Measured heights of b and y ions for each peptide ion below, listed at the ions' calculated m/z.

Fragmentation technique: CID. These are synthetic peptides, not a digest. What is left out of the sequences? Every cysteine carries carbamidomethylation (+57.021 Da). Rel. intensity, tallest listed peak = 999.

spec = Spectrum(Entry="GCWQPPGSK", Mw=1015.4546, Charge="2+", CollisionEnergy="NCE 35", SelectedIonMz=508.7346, mz_array=[147.11,218.06,234.14,243.14,291.17,307.17,388.22,400.21,404.14,480.22,485.27,532.20,613.33,629.25,726.30,783.32,799.41,870.36], intensity_array=[5,163,10,6,11,2,50,117,186,31,999,312,228,29,22,25,471,15], assignment=["y1","b2","y2","y5 2+","y3","y6 2+","y4","y7 2+","b3","y8 2+","y5","b4","y6","b5","b6","b7","y7","b8"])

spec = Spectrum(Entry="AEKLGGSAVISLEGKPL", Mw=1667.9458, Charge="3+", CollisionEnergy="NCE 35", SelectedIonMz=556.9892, mz_array=[201.09,229.15,272.16,322.17,328.70,329.18,357.25,372.22,407.23,414.27,428.76,442.27,463.77,478.29,499.29,507.28,513.81,543.31,557.33,563.83,614.35,628.35,643.34,656.40,656.86,714.38,720.91,734.94,743.43,769.43,799.46,813.45,856.51,926.53,955.58,1013.56,1026.62,1113.65,1126.65,1255.69,1312.71,1340.78], intensity_array=[5,185,1,1,17,17,21,18,25,133,41,10,53,5,9,59,44,124,1,6,16,97,10,59,59,16,999,2,80,35,2,50,18,28,1,10,1,1,3,5,3,1], assignment=["b2","y2","y5 2+","b7 2+","y6 2+","b3","y3","y7 2+","b9 2+","y4","y8 2+","b4","b10 2+","y9 2+","b5","b11 2+","y10 2+","y5","y11 2+","b12 2+","y13 2+","b13 2+","b7","y6","b14 2+","b8","b15 2+","y15 2+","y7","b16 2+","y16 2+","b9","y8","b10","y9","b11","y10","y11","b12","b13","b14","y14"])

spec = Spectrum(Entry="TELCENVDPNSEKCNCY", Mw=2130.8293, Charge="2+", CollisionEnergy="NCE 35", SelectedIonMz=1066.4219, mz_array=[342.11,344.18,456.15,504.21,586.23,616.19,633.25,693.28,744.28,747.30,750.30,814.82,838.85,846.37,873.32,894.83,895.87,960.35,961.39,1015.90,1058.45,1074.40,1171.45,1172.49,1259.52,1286.48,1385.55,1388.56,1499.59,1516.66,1628.63,1676.69,1788.66,1790.73,1901.75], intensity_array=[40,8,23,35,4,117,47,3,247,48,5,7,8,304,82,197,90,138,592,12,20,14,999,647,39,629,87,125,129,68,54,47,15,62,3], assignment=["y2","b3","y3","b4","y9 2+","y4","b5","y11 2+","y5","b6","y12 2+","y13 2+","b14 2+","b7","y6","y14 2+","b15 2+","y7","b8","y16 2+","b9","y8","y9","b10","b11","y10","y11","b12","y12","b13","y13","b14","y14","b15","y15"])

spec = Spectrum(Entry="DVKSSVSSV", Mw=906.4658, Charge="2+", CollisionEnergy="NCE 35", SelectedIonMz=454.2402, mz_array=[205.12,215.10,292.15,308.67,343.20,352.18,391.22,395.70,430.23,478.25,517.26,565.28,616.33,693.38,703.36,790.39,792.45], intensity_array=[239,373,337,4,127,10,55,146,49,28,72,252,512,999,376,476,9], assignment=["y2","b2","y3","b6 2+","b3","b7 2+","y4","b8 2+","b4","y5","b5","y6","b6","y7","b7","b8","y8"])

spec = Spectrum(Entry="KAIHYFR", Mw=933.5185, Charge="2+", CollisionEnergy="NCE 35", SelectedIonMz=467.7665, mz_array=[175.12,200.14,307.18,311.66,313.22,322.19,368.20,380.71,403.72,450.28,485.25,613.35,622.31,735.39,760.41,806.43], intensity_array=[251,65,19,406,140,272,447,85,767,897,539,121,999,580,121,742], assignment=["y1","b2","b5 2+","y4 2+","b3","y2","y5 2+","b6 2+","y6 2+","b4","y3","b5","y4","y5","b6","y6"])

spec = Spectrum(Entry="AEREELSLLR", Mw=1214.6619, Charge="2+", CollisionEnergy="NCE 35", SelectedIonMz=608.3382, mz_array=[175.12,201.09,288.20,301.21,308.14,357.19,364.68,365.73,401.29,408.20,430.25,464.74,486.23,488.32,508.30,521.28,572.82,601.40,615.27,728.36,730.45,815.39,859.49,928.47,1015.59,1041.56], intensity_array=[55,34,40,1,3,84,4,3,48,15,2,12,78,171,999,8,40,324,125,95,201,111,302,306,5,364], assignment=["y1","b2","y2","y5 2+","b5 2+","b3","b6 2+","y6 2+","y3","b7 2+","y7 2+","b8 2+","b4","y4","y8 2+","b9 2+","y9 2+","y5","b5","b6","y6","b7","y7","b8","y8","b9"])

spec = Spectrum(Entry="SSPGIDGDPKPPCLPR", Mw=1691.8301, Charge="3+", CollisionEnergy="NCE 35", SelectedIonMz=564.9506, mz_array=[175.07,175.12,272.12,272.17,273.15,321.67,329.15,370.20,385.26,434.25,442.23,477.73,482.77,526.26,540.29,545.29,557.26,568.80,614.28,626.31,642.34,654.80,682.85,711.34,711.36,729.30,739.39,759.87,759.89,826.36,867.49,954.45,964.54,1251.61], intensity_array=[45,45,6,6,1,1,11,87,8,12,74,16,527,30,13,12,41,24,9,240,11,10,52,174,174,121,178,999,999,1,9,22,11,1], assignment=["b2","y1","b3","y2","y4 2+","y5 2+","b4","y6 2+","y3","y7 2+","b5","b10 2+","y8 2+","b11 2+","y9 2+","y4","b6","y10 2+","b7","y11 2+","y5","b13 2+","y12 2+","b14 2+","y13 2+","b8","y6","b15 2+","y14 2+","b9","y7","b10","y8","y11"])

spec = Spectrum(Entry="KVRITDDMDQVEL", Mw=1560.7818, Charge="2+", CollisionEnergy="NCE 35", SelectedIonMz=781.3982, mz_array=[228.17,261.14,357.22,360.21,384.27,480.25,488.27,497.36,537.77,598.40,601.80,603.30,651.33,667.82,713.43,715.85,734.34,828.46,849.37,959.50,964.39,1065.44,1074.52,1178.52,1202.58,1301.65,1334.63,1430.69,1433.69], intensity_array=[3,11,15,12,24,3,37,16,35,20,108,22,649,31,121,999,38,134,16,54,3,5,206,5,73,67,16,2,19], assignment=["b2","y2","b6 2+","y3","b3","b8 2+","y4","b4","b9 2+","b5","b10 2+","y5","b11 2+","y11 2+","b6","b12 2+","y6","b7","y7","b8","y8","y9","b9","y10","b10","b11","y11","b12","y12"])

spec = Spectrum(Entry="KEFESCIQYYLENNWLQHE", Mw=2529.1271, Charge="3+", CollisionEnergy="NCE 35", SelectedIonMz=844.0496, mz_array=[258.14,263.63,285.12,311.15,356.67,391.16,405.21,413.18,526.26,534.26,535.24,591.78,593.27,621.29,673.31,674.80,712.34,731.34,754.84,781.32,795.86,826.38,875.42,894.40,909.90,940.43,955.43,998.95,1002.94,1022.46,1059.49,1063.47,1069.47,1123.51,1137.00,1182.55,1185.52,1192.04,1201.52,1345.62,1348.59,1461.67,1508.68,1590.71,1704.76,1818.80], intensity_array=[13,2,93,42,43,59,67,99,310,51,69,103,146,104,154,149,475,386,157,116,334,999,62,137,371,225,66,47,369,58,394,48,216,316,49,158,132,89,51,110,65,46,5,21,3,1], assignment=["b2","y4 2+","y2","b5 2+","y5 2+","b6 2+","b3","y3","y4","b4","y8 2+","y9 2+","b9 2+","b5","y10 2+","b10 2+","y5","b11 2+","y11 2+","b6","b12 2+","y6","y13 2+","b7","b14 2+","y7","y14 2+","y15 2+","b15 2+","b8","b16 2+","y16 2+","y8","b17 2+","y17 2+","y9","b9","b18 2+","y18 2+","y10","b10","b11","y11","b12","b13","b14"])